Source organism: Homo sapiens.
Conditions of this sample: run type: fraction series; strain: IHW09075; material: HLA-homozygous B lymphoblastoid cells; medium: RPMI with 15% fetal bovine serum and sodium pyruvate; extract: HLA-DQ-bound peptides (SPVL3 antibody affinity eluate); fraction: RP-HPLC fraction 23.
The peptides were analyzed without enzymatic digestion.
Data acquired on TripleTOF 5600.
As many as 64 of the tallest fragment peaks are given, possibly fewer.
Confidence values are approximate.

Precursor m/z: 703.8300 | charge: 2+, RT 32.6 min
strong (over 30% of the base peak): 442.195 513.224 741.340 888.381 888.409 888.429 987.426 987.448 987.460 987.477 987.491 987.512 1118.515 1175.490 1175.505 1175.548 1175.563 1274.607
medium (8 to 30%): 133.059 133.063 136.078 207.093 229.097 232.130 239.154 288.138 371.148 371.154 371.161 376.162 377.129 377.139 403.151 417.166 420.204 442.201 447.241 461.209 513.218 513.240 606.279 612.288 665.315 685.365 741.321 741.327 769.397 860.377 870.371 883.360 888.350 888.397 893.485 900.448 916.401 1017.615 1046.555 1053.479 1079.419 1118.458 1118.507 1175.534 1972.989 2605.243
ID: APSADAPMFVMGVN
Confidence in the match: very high, 99%
Could also be: none found
Modified residues: none; Molecular formula: C61H95N15O19S2; Explained intensity: 25%; Cleavages seen: 8 of 13; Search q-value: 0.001; Source protein: Glyceraldehyde-3-phosphate dehydrogenase (GAPDH, P04406); Residues: 123-136; Organism: Homo sapiens; Precursor neutral mass: 1405.645 Da; Order not shown by the fragments: A1-D5, P7-M8
Annotation:
m/z 133.06: y(1)
m/z 232.13: y(2)
m/z 288.14: internal VMG
m/z 371.16: internal PSAD
m/z 403.15: y(4)-NH3
m/z 420.20: y(4)
m/z 442.20: b(5)
m/z 513.22: b(6)
m/z 606.28: internal PMFVM
m/z 741.32: b(8)
m/z 870.37: b(9)-H2O
m/z 888.40: b(9)
m/z 987.46: b(10)
m/z 1118.51: b(11)
m/z 1175.53: b(12)
m/z 1274.61: b(13)